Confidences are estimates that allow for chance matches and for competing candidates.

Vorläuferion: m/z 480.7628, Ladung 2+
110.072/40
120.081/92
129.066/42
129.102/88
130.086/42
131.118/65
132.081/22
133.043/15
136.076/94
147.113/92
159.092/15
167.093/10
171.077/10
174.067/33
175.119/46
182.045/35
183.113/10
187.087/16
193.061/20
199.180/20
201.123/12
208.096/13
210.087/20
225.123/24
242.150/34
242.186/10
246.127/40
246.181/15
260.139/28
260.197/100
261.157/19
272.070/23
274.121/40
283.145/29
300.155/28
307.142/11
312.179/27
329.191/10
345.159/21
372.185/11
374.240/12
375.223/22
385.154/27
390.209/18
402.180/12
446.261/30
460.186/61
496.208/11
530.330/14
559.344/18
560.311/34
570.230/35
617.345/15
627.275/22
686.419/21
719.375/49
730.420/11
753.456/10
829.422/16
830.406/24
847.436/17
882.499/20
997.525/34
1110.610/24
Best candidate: IQC[+57.0215]LADIK
Estimated probability: 0.99
Modified residues: carbamidomethylation on C3
Monoisotopic mass: 959.5110 Da
Precursor mass error: +0.0 ppm
Share of listed intensity explained: 39%
Bond coverage: 7 of 7
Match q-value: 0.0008
Stretches of unproven order: none
What each peak is:
  129.102 y1-H2O
  130.086 y1-NH3
  133.043 Imm-C(cam)
  147.113 y1
  225.123 b2-NH3
  242.150 b2
  242.186 y2-H2O
  260.197 y2
  300.155 internal LAD
  345.159 internal C[+57.0215]LA
  375.223 y3
  385.154 b3-NH3
  402.180 b3
  446.261 y4
  460.186 internal C[+57.0215]LAD
  559.344 y5
  719.375 y6
  829.422 y7-H2O
  830.406 y7-NH3
  847.436 y7

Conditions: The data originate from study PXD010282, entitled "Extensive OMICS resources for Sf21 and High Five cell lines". Organisms in this study: Spodoptera frugiperda and Trichoplusia ni. Recorded for this sample: strain: Sf21; material: cells; extract: tryptic peptides, high pH reversed-phase prefractionated; method: MaxQuant Andromeda peak list, HCD FTMS. The peptides come from proteins digested with trypsin. These are deconvoluted peaks, so an ion of higher charge, the precursor included, can appear at its 1+ m/z.